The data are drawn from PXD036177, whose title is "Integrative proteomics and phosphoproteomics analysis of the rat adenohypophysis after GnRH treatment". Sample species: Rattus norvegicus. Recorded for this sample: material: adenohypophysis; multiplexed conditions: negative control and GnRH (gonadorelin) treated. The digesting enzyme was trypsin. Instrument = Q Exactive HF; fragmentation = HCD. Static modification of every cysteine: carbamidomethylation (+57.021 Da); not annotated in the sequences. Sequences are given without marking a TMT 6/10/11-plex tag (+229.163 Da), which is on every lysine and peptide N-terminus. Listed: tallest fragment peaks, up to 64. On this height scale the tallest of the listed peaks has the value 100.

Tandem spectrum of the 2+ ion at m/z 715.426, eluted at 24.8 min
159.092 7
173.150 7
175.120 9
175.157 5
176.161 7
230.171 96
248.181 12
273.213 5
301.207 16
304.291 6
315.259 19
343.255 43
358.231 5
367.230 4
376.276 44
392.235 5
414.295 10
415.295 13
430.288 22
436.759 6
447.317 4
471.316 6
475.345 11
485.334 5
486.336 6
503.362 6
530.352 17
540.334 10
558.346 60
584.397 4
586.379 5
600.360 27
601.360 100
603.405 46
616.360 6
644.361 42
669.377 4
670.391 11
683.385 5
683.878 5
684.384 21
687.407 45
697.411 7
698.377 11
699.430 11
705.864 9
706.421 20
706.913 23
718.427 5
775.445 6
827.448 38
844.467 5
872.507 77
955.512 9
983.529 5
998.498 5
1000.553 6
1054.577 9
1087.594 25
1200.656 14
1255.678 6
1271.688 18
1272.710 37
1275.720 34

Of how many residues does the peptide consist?
Length: 9 residues.

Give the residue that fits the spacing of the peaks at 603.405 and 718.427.
The interval measures 115.022 and matches aspartate (D), residue mass 115.027.

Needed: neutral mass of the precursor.
A neutral mass of 1428.837 Da follows from (m/z − 1.00728) × 2.

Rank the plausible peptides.
LSQPGDQVK
Reliability: near certain, 99%
Alternatives: -

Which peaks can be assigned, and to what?
mz,ion
230.17,cleaved tag
872.51,y(6)
558.35,b(3)
603.41,y(3)
376.28,y(1)
343.26,b(1)
827.45,b(6)
1087.59,y(8)
706.91,precursor-NH3^2
430.29,b(2)
706.42,precursor-H2O^2
315.26,a(1)
530.35,a(3)
475.35,y(2)
540.33,b(3)-H2O
1054.58,b(8)
955.51,b(7)
775.45,y(5)
436.76,y(6)^2
983.53,y(7)-NH3
586.38,y(3)-NH3
718.43,y(4)

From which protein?
Serine protease inhibitor A3M (Serpina3m, Q63556), residues 117 to 125.